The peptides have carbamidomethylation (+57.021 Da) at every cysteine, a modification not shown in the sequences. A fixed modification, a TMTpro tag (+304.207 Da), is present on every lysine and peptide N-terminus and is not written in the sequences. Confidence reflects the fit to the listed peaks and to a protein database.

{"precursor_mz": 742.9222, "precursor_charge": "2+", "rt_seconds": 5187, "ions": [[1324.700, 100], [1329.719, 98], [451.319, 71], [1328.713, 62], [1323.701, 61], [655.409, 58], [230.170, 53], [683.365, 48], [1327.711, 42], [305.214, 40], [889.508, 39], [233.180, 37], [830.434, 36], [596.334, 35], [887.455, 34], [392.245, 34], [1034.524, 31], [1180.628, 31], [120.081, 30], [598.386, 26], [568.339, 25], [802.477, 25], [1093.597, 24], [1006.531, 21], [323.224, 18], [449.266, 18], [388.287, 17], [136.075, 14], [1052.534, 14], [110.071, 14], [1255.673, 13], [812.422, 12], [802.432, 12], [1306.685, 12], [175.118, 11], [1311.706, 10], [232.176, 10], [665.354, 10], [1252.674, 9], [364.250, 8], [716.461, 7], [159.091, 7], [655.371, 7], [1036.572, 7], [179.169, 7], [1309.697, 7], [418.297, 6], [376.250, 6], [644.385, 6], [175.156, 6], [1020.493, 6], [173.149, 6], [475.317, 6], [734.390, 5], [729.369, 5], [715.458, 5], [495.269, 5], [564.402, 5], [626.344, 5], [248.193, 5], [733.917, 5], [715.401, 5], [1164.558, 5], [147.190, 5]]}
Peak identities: F immonium at 120.081; cleaved tag at 305.214; a1 at 364.250; b1 at 392.245; b2 at 449.266; y1 at 451.319; a3 at 568.339; b3 at 596.334; y2 at 598.386; a4 at 655.371; y3 at 655.409; b4-H2O at 665.354; b4 at 683.365; precursor-H2O^2 at 733.917; y4 at 802.477; b5-H2O at 812.422; b5 at 830.434; b6 at 887.455; y5 at 889.508; a7 at 1006.531; b7 at 1034.524; y6 at 1036.572; y7 at 1093.597
Possible peptides: {"SGFSFGFK": "99%"}
Calculated mass: 1483.8320 Da | Error: -1.5 ppm | Matched intensity: 46% | Taxon: Homo sapiens | Measured neutral mass: 1483.830 Da | Order not shown by the fragments: none

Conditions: Species: Homo sapiens. The proteins underwent trypsin digestion. Mass spectrometer: Orbitrap Exploris 480. Fragmentation method: HCD.